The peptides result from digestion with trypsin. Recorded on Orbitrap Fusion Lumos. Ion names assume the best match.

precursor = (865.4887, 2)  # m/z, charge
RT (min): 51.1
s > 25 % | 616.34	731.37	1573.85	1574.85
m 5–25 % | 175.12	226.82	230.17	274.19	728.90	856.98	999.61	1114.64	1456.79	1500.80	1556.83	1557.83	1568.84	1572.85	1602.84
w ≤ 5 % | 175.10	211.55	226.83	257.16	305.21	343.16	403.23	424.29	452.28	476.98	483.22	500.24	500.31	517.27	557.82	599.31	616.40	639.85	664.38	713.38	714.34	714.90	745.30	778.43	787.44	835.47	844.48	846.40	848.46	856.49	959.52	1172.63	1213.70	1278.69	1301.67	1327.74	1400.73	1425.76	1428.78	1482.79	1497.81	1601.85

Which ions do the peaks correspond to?
* 175.12 = y1 +R
* 274.19 = y2 +V
* 403.23 = y3 +E
* 517.27 = y4 +N
* 616.34 = y5 +V
* 731.37 = y6 +D
* 846.40 = y7 +D
* 1278.69 = y8 +K(tmtpro)
* 639.85 = y8 2+
* 452.28 = b1 +(tmtpro)-F
* 999.61 = b3 +K(tmtpro)D
* 1114.64 = b4 +D
* 557.82 = b4 2+
* 1213.70 = b5 +V
* 1327.74 = b6 +N
* 664.38 = b6 2+
* 1456.79 = b7 +E
* 728.90 = b7 2+
* 778.43 = b8 2+ +V
* 257.16 = y2-NH3
* 500.24 = y4-NH3
* 599.31 = y5-NH3
* 714.34 = y6-NH3
* 424.29 = a1
* 856.49 = precursor-H2O 2+
* 856.98 = precursor-NH3 2+
* 343.16 = int(VNE)
* 305.21 = cleaved tag

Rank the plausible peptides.
(tmtpro)-FK(tmtpro)DDVNEVR
Est. probability: 0.99